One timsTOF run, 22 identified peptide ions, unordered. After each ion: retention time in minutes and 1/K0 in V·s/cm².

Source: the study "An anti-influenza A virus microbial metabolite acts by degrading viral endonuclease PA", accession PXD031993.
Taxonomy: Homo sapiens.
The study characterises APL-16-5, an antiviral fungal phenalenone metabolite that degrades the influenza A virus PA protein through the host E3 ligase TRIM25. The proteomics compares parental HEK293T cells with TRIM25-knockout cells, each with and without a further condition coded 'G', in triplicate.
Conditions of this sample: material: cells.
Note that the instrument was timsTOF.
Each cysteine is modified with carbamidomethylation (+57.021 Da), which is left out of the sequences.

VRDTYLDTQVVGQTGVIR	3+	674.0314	46.3	0.882
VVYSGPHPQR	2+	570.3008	10.6	0.911
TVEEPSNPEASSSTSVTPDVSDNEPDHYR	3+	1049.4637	32.2	1.051
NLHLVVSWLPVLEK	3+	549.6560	81.3	0.829
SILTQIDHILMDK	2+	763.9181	82.1	1.097
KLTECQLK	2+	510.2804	9.1	0.870
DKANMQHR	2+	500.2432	1.7	0.817
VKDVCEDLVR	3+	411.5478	21.0	0.768
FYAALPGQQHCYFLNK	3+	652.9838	52.4	0.869
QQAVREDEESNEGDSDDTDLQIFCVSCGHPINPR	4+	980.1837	51.6	1.062
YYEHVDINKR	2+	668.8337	12.8	0.987
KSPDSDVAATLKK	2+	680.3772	11.6	0.981
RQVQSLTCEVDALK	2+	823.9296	36.2	1.119
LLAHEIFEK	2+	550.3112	32.7	0.903
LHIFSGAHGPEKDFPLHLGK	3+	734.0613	45.0	1.004
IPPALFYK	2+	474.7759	49.2	0.825
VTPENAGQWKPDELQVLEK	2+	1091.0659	53.2	1.231
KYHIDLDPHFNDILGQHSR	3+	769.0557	49.7	0.945
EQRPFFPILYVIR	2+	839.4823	82.8	1.108
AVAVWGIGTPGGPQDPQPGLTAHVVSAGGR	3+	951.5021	62.1	1.059
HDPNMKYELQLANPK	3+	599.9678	32.4	0.897
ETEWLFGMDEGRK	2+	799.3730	55.7	1.069